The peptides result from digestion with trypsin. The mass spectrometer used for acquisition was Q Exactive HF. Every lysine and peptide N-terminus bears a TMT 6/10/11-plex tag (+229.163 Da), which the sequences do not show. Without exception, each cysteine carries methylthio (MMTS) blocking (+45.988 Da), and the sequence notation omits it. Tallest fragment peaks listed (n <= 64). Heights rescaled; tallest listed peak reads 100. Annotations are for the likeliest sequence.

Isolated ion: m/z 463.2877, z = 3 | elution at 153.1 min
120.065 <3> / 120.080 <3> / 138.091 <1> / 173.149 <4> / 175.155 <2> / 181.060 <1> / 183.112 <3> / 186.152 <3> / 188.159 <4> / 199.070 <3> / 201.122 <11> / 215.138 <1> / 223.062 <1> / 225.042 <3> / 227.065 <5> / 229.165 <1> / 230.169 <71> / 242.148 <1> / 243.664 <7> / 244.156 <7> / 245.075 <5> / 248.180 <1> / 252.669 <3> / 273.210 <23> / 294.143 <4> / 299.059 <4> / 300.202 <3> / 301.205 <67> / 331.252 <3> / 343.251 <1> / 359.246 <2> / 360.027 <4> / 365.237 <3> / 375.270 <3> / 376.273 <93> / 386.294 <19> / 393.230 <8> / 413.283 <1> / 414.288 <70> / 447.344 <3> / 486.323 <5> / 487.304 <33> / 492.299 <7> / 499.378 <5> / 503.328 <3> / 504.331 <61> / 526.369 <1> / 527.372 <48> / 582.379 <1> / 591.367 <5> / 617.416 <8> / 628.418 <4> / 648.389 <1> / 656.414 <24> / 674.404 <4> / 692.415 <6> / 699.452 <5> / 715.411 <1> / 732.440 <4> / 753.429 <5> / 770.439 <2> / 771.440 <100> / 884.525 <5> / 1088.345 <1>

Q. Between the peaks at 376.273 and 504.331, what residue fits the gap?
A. Delta = 128.058; match: glutamine (Q) (residue mass 128.059).

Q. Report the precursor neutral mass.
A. From (m/z − 1.00728) × 3 we get 1386.841 Da.

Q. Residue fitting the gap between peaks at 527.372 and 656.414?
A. Observed difference: 129.042. Matching residue: glutamate (E). Residue mass: 129.043.

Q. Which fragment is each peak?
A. internal ED-H2O = 227.065 | intact tag = 230.169 | internal LQ = 242.148 | y2-NH3++ = 244.156 | internal ED = 245.075 | y2++ = 252.669 | a1 = 273.210 | b1 = 301.205 | y1-NH3 = 359.246 | y1 = 376.273 | a2 = 386.294 | b2 = 414.288 | y2-H2O = 486.323 | y2-NH3 = 487.304 | a3 = 499.378 | y2 = 504.331 | b3 = 527.372 | y3 = 617.416 | a4 = 628.418 | b4 = 656.414 | y4-NH3 = 715.411 | y4 = 732.440 | b5-H2O = 753.429 | b5 = 771.440 | b6 = 884.525

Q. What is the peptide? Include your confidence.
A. AILEDLQK (0.98)

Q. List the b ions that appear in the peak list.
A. b1, b2, b3, b4, b5 and b6.

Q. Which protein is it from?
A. Long-chain-fatty-acid--CoA ligase 5 (Acsl5, Q8JZR0, Mus musculus), residues 618 to 625; the same sequence is also encoded elsewhere (other genes: 2).

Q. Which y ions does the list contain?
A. y1, y2, y3 and y4.

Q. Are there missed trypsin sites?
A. Zero.